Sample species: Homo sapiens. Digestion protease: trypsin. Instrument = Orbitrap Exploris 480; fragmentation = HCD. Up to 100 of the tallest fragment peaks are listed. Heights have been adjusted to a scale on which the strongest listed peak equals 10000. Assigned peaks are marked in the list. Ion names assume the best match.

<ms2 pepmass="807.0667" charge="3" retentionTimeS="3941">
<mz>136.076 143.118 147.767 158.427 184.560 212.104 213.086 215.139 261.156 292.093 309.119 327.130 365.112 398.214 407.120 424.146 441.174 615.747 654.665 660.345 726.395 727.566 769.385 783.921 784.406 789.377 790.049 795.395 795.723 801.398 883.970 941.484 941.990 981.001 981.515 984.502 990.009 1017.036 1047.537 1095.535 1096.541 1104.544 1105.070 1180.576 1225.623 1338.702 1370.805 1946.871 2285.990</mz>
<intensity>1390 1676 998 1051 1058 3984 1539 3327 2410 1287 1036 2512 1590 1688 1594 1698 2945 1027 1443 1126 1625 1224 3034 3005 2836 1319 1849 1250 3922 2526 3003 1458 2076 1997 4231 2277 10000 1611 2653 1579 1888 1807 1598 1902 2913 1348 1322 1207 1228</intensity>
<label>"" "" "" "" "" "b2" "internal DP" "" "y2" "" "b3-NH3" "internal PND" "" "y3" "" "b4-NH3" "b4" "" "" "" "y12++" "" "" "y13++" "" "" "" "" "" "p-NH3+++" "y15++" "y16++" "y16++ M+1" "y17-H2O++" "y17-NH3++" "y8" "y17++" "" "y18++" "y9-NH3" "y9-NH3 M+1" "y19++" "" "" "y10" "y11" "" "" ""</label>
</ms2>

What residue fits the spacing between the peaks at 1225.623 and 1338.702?
The spacing of 113.079 matches leucine or isoleucine (L/I), whose residue mass is 113.084.

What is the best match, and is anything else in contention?
- NPNDPDTVDIILQSLDRDHNK: 0.99

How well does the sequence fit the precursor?
Calculated m/z 807.0665 implies an error of +0.3 ppm.